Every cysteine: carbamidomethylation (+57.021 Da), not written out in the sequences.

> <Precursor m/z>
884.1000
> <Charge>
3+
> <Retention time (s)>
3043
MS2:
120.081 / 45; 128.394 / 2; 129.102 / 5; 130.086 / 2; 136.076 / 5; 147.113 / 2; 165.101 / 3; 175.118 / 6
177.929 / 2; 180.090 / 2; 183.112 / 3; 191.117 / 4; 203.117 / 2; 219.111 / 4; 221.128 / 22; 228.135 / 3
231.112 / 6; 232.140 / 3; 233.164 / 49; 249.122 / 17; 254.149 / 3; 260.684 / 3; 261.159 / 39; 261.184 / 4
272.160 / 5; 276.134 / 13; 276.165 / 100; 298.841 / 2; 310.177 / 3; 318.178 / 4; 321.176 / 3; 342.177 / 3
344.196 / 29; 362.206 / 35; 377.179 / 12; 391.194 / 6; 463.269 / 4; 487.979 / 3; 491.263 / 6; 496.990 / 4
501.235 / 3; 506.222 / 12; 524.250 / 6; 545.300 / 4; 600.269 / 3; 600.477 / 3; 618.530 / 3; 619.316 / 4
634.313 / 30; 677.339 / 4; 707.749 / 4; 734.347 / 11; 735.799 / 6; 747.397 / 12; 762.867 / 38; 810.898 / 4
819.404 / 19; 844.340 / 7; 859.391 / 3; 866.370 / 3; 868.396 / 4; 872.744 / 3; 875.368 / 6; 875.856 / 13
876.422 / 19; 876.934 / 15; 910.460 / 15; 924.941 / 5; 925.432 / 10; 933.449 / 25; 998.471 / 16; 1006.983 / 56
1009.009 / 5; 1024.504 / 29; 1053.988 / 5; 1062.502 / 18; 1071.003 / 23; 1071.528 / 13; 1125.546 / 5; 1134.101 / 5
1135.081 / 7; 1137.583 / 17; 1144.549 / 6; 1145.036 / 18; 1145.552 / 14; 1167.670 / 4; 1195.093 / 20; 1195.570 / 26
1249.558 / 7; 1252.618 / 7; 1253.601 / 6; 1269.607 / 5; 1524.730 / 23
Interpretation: LFTFQFNNLGNTDINYIKDDTR via the M+1 peak (prob. 90%)
Modified residues: none; Chemical formula: C119H177N31O38; Matched intensity: 72%; Cleavages seen: 20 of 21; Protein match: Ubiquitin carboxyl-terminal hydrolase 15 (USP15, Q9Y4E8)
Assignments: 175.12 y1; 276.17 y2; 391.19 y3; 506.22 y4; 634.31 y5; 747.40 y6; 910.46 y7; 1024.50 y8; 1137.58 y9; 1252.62 y10; 677.34 y11 2+; 734.35 y12 2+; 1524.73 y13; 762.87 y13 2+; 819.40 y14 2+; 876.42 y15 2+; 933.45 y16 2+; 1006.98 y17 2+; 1071.00 y18 2+; 1144.55 y19 2+; 261.16 b2; 362.21 b3; 810.90 y14-NH3 2+; 924.94 y16-NH3 2+; 998.47 y17-NH3 2+; 1062.50 y18-NH3 2+; 344.20 b3-H2O; 491.26 b4-H2O; 619.32 b5-H2O; 233.16 a2; 221.13 int FT-CO; 228.14 int NL; 231.11 int FT-H2O; 249.12 int FT; 276.13 int FQ; 342.18 int NNL; 377.18 int TFQ; 524.25 int FTFQ; 120.08 immonium F; 136.08 immonium Y

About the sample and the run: Organism of origin: Homo sapiens. Peptides were produced with trypsin as the protease. Peptide fragmentation: HCD.